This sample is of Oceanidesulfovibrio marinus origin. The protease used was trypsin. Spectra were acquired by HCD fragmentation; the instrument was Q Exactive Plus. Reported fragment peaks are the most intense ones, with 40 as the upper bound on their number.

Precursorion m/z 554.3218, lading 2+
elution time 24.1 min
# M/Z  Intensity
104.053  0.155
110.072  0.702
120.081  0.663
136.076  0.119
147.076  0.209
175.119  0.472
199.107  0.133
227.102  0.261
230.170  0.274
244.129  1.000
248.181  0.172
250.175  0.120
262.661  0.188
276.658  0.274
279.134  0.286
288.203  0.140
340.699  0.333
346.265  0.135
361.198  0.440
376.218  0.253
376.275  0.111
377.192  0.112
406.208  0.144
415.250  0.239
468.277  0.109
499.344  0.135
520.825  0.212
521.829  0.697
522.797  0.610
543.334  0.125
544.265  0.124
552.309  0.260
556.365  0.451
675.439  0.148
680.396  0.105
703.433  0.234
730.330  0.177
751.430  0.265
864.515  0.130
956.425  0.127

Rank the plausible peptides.
[+229.1629]-EIAHALPQ (0.95)

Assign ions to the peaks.
imm H = 110.07 | y1 = 147.08 | y2-NH3 = 227.10 | whole tag = 230.17 | y2 = 244.13 | b4²⁺ = 340.70 | b5²⁺ = 376.22 | b3 = 543.33 | b4 = 680.40 | b5 = 751.43 | b6 = 864.52

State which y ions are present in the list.
y1 and y2.